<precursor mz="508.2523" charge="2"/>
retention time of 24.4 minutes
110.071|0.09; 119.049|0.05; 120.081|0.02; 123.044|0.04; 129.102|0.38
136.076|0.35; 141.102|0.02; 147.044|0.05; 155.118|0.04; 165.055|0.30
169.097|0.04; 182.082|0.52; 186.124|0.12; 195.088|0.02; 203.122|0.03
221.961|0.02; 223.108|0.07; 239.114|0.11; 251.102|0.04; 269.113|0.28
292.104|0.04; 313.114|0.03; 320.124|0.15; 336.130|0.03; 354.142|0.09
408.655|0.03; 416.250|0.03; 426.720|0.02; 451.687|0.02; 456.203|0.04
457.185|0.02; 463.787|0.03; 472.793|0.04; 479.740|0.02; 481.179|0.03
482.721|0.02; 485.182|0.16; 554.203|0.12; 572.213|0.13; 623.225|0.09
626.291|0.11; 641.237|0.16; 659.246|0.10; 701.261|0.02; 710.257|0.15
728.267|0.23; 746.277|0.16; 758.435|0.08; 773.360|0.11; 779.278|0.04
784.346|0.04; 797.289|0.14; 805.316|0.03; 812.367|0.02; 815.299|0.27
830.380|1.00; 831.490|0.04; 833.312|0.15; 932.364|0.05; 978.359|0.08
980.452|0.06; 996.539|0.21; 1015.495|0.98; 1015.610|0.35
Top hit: GKGFSRNSY
Est. probability: 99%
Chemical formula: C44H66N14O14
Error: +1.7 ppm
Explained intensity: 44%
Bond coverage: 6 of 8
Residues the ladder does not order: S5-N7
Fragment assignments:
120.08: immonium F
136.08: immonium Y
169.10: b2-NH3
182.08: y1
186.12: b2
251.10: y2-H2O
269.11: y2
479.74: y8++
626.29: y5
773.36: y6
812.37: y7-H2O
830.38: y7
1015.50: prec
Probably mixed in: HTDMSSSSY, charge 2, m/z 507.70; its peaks: b2 239.11, b3 354.14, b4 485.18, b5 572.21, b6 659.25, b7 746.28, b8 833.31

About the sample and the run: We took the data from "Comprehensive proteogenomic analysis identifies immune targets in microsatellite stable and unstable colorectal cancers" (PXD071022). The biological material was derived from Homo sapiens. Digestion enzyme: none used. The mass spectrometer was Orbitrap Ascend.